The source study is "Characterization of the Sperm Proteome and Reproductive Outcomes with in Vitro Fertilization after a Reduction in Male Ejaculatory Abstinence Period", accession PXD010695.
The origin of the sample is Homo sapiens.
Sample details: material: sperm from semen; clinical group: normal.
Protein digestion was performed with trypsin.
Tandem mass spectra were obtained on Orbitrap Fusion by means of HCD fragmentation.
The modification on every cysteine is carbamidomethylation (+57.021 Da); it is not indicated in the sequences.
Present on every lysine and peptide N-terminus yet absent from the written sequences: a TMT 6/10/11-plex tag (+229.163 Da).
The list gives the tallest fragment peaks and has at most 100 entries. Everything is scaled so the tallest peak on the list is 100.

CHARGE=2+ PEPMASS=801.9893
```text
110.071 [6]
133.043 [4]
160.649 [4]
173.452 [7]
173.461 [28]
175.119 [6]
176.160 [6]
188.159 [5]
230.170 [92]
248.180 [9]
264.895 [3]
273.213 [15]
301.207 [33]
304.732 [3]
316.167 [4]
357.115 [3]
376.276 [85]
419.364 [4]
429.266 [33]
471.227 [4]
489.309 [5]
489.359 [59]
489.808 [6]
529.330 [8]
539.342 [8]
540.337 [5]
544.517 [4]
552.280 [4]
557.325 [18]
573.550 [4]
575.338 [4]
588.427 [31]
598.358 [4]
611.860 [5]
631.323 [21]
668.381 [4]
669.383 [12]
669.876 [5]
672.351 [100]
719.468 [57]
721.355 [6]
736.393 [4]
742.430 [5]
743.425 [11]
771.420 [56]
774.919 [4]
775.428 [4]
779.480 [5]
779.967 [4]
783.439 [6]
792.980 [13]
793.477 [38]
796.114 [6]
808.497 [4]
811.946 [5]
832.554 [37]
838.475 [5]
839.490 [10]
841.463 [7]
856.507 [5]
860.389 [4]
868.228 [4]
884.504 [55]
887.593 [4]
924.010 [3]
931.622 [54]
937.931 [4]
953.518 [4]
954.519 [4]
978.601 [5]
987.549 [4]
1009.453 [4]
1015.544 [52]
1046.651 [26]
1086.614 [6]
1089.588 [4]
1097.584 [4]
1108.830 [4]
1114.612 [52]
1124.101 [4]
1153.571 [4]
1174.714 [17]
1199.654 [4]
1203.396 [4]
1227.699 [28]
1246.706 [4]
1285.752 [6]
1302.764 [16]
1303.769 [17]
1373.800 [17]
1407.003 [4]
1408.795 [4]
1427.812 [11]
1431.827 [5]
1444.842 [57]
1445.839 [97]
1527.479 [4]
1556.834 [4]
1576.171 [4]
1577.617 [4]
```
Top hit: AQQDVIMVLK, confident
Modifications: only the fixed ones
Chemical formula: C66[13C]8H129N15[15N]2O19S
Matched intensity: 66%
Source protein: Lipopolysaccharide-responsive and beige-like anchor protein (LRBA, P50851)
Protein positions: 2504-2513
Organism: Homo sapiens
Observed mass: 1601.964 Da
Order taken from the database: none
What each peak is: 376.28: y1+; 489.36: y2+; 588.43: y3+; 719.47: y4+; 832.55: y5+; 931.62: y6+; 1046.65: y7+; 1174.71: y8+; 1302.76: y9+; 301.21: b1+; 429.27: b2+; 557.33: b3+; 672.35: b4+; 771.42: b5+; 884.50: b6+; 1015.54: b7+; 1114.61: b8+; 1227.70: b9+; 1097.58: b8-NH3+; 273.21: a1+; 529.33: a3+; 743.43: a5+; 856.51: a6+; 987.55: a7+; 1086.61: a8+; 792.98: p-H2O++; 793.48: p-NH3++; 230.17: whole tag; 1303.77: y9+ iso1